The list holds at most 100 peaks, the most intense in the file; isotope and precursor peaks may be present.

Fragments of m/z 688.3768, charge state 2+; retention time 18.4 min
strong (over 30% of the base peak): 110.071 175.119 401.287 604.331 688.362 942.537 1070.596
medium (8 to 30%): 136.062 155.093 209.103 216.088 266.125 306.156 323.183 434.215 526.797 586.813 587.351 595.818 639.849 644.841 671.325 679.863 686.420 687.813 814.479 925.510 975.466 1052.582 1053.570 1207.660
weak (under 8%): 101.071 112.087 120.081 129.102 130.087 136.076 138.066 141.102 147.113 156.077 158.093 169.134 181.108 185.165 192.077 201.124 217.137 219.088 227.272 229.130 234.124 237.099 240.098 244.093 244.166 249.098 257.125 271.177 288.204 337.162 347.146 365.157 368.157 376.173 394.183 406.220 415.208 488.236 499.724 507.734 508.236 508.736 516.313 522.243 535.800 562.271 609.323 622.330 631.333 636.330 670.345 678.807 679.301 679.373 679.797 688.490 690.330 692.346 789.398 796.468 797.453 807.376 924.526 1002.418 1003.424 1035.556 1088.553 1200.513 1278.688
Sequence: PAHQQQVADILR (secure, 99%)
Mods: none | Monoisotopic mass: 1374.7368 Da | Intensity explained: 68% | Backbone bonds with an ion: 11 of 11 | Order not shown by the fragments: none
Fragment assignments:
- Imm-H, 110.071
- y(10)^2+, 604.331
- y(9), 1070.596
- y(8), 942.537
- y(1), 175.119
- y(3), 401.287
- y(7), 814.479
- b(3), 306.156
- HQ internal, 266.125
- y(9)-NH3, 1053.570
- y(6), 686.420
- y(5), 587.351
- AH internal, 209.103
- y(8)-NH3, 925.510
- b(4), 434.215
- precursor-NH3^2+, 679.863
- y(11)^2+, 639.849
- b(9), 975.466
- y(9)-H2O^2+, 526.797
- y(10)-NH3^2+, 595.818
- y(9)-H2O, 1052.582
- y(10), 1207.660
- y(4), 516.313
- y(7)-NH3, 797.453
- b(9)^2+, 488.236
- y(11)-NH3^2+, 631.333
- y(2), 288.204
- QQ internal, 257.125
- a(2), 141.102
- y(11), 1278.688
- AHQ internal, 337.162
- b(5), 562.271
- b(6), 690.330
- y(8)-H2O, 924.526
- y(1)-NH3, 158.093
- b(10), 1088.553
- Imm-Q, 101.071
- b(7), 789.398
- y(2)-NH3, 271.177
- precursor-H2O^2+, 679.373
- Imm-R-NH3, 112.087
- HQQQ internal, 522.243
- HQQ internal, 394.183
- AH-CO internal, 181.108
- a(4), 406.220
- QQ-CO internal, 229.130
- y(7)-H2O, 796.468
- y(9)^2+, 535.800

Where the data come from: Proteins were cut into peptides with trypsin. Note that fragmentation was by HCD.